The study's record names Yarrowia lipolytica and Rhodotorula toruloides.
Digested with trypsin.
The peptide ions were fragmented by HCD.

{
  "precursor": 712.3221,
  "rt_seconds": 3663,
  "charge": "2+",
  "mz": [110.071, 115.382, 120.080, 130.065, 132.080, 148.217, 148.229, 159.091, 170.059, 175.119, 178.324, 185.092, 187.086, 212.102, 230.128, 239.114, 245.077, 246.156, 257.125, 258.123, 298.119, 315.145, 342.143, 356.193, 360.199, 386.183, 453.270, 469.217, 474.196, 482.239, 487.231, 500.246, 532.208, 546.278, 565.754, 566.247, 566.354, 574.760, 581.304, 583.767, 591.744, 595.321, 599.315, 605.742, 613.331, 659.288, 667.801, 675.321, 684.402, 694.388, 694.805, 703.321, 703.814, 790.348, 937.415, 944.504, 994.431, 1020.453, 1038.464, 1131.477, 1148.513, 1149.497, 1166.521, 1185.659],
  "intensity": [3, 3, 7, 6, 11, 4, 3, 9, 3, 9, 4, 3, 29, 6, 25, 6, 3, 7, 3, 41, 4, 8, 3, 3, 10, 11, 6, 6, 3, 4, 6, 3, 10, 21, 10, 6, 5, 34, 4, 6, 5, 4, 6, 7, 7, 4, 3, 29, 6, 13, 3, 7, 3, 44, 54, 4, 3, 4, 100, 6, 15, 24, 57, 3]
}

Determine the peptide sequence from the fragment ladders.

Neutral precursor mass: 1422.630 Da, from m/z 712.3221 at charge 2+.

Take water plus a proton (19.018) as the start and read the y series from the C-terminus:
y1 175.119: +156.101 = R
y2 246.156: +71.037 = A
y3 360.199: +114.043 = N
y4 546.278: +186.079 = W
y5 675.321: +129.043 = E
y6 790.348: +115.027 = D
y7 937.415: +147.067 = F
y8 1038.464: +101.049 = T
y9 1166.521: +128.057 = Q
From the end of the y ladder to the whole peptide (MH+): 257.12 = possibly A + W, or E + Q

b fragments, read from the N-terminus, starting with one proton (1.007):
b2 258.123: +257.116 = possibly A + W, or E + Q
b3 386.183: +128.060 = Q
b4 487.231: +101.048 = T

Sequence with mass gaps: (257.116 Da)QTFDEWNAR.

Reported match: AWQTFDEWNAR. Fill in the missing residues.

257.116: AW, 257.116 by calculation
Total: 1422.632 Da calculated, 1422.630 Da from the precursor.

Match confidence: confident
Labelled peaks: 120.080 -> imm. F, 159.091 -> imm. W, 175.119 -> y1, 230.128 -> a2, 245.077 -> internal DE, 246.156 -> y2, 258.123 -> b2, 315.145 -> internal WQ, 360.199 -> y3, 386.183 -> b3, 469.217 -> y7++, 487.231 -> b4, 546.278 -> y4, 574.760 -> y9-H2O++, 583.767 -> y9++, 667.801 -> y10-H2O++, 675.321 -> y5, 703.321 -> prec-H2O++, 703.814 -> prec-NH3++, 790.348 -> y6, 937.415 -> y7, 1020.453 -> y8-H2O, 1038.464 -> y8, 1148.513 -> y9-H2O, 1149.497 -> y9-NH3, 1166.521 -> y9